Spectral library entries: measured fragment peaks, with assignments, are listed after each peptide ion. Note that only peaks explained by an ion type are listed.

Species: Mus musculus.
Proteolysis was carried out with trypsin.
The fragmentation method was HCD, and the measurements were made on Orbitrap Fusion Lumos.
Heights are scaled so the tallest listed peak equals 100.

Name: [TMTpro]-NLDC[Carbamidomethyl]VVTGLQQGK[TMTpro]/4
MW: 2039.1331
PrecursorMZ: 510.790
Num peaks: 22
101.071 10 immonium Q
201.123 6 VT internal
232.111 7 C[Carbamidomethyl]V-CO internal
242.150 6 LQ internal
260.107 5 C[Carbamidomethyl]V internal
272.161 8 TGL internal
305.215 20 tag ion
371.228 8 VTGL internal
374.223 5 y4-NH3++
400.218 8 TGLQ internal
419.257 63 b1
451.319 32 y1
508.342 100 y2
532.342 43 b2
619.374 24 a3
636.403 31 y3
647.370 62 b3
747.431 18 y4-NH3
764.460 11 y4
779.406 10 a4
807.399 48 b4
906.468 23 b5
How sure: 99%

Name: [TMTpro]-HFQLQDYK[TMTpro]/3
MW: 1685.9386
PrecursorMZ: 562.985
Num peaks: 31
101.071 14 immonium Q
110.072 6 immonium H
120.081 32 immonium F
136.076 8 immonium Y
221.641 13 b1++
242.151 4 QL internal
244.093 4 QD internal
276.135 9 FQ internal
295.175 15 b2++
305.215 11 tag ion
359.205 100 b3++
414.279 15 a1
415.747 14 b4++
420.234 6 y4-H2O++
442.274 76 b1
451.321 46 y1
479.776 3 b5++
528.776 6 b6-NH3++
537.290 9 b6++
561.348 10 a2
589.343 47 b2
614.385 40 y2
689.407 5 a3
717.403 24 b3
729.413 41 y3
802.494 3 a4
830.488 7 b4
839.458 4 y4-H2O
840.446 15 y4-NH3
857.471 18 y4
970.551 10 y5
How sure: 99%

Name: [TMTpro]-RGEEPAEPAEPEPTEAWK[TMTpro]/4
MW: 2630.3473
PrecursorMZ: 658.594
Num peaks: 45
102.055 5 immonium E
159.092 20 immonium W
169.097 4 PA internal
171.113 9 PT-CO internal
181.097 15 PT-H2O internal
199.108 19 PT internal
209.092 3 EP-H2O internal
227.103 19 EP internal
298.140 13 EPA internal
302.134 3 TEA internal
305.214 4 tag ion
310.140 16 EPT-H2O internal
310.690 12 y2-NH3++
319.203 4 y2++
328.150 11 EPT internal
388.715 3 b4++
395.193 3 PAEP internal
399.188 10 PTEA internal
451.320 72 y1
472.760 3 b6++
518.293 13 y6++
524.235 5 PAEPE internal
537.281 40 b7++
585.808 14 b8++
621.327 34 b9++
637.400 53 y2
676.841 5 b10-H2O++
685.848 100 b10++
708.437 28 y3
734.374 9 b11++
776.424 7 b4
789.889 6 b12-H2O++
798.896 63 b12++
837.480 10 y4
888.938 3 b14-H2O++
938.531 5 y5
944.514 4 b6
962.468 4 b15++
1035.581 7 y6
1045.559 6 a7
1056.530 3 b7-NH3
1073.555 30 b7
1241.653 4 b9
1342.698 4 a10
1370.688 13 b10
How sure: 99%